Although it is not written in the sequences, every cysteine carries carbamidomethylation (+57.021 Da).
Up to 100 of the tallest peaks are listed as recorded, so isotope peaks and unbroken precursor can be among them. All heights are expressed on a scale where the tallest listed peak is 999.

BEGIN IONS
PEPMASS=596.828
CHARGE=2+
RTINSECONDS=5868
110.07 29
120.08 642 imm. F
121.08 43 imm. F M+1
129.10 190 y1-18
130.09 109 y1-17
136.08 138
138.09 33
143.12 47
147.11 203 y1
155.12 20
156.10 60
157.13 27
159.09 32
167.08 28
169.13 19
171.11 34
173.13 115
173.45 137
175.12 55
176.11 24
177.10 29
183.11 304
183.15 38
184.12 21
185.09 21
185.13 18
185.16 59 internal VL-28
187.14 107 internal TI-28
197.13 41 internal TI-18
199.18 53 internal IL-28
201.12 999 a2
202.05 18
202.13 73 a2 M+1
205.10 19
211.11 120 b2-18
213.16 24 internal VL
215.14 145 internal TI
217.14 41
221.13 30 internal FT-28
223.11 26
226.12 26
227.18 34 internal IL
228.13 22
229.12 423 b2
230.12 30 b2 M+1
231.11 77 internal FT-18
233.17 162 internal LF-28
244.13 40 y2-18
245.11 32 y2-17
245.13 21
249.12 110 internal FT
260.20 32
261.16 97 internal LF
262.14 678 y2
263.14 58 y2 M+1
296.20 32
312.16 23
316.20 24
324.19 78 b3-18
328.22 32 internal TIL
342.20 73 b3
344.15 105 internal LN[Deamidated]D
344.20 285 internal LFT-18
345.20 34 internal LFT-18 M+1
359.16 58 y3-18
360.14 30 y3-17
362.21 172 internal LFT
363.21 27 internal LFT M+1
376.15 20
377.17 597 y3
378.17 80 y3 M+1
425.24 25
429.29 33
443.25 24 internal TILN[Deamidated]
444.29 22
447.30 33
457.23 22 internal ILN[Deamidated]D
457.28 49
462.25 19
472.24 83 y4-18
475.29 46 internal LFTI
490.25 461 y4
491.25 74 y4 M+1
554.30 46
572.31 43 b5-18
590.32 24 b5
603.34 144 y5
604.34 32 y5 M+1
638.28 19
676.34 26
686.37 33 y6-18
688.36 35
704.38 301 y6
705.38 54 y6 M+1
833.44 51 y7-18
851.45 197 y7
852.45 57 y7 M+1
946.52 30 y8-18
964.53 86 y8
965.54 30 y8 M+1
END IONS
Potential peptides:
1) EVLFTILN[Deamidated]DK	0.99
Mods: deamidation on N8; Explained intensity: 81%; Backbone bonds with an ion: 8 of 9; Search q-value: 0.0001; Source protein: Efflux transporter, RND family, MFP subunit (HMPREF0397_1743, D5REV8); Residues the ladder does not order: E1-V2

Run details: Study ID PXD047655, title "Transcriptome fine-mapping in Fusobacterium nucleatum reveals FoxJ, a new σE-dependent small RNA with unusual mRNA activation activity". The sample was obtained from Fusobacterium nucleatum subsp. nucleatum ATCC 23726. Sample details: strain: ATCC 23726; material: cells; genome: NZ_CP028109.1. The proteins had been digested by trypsin. Note that the data were acquired on Orbitrap Fusion with HCD fragmentation.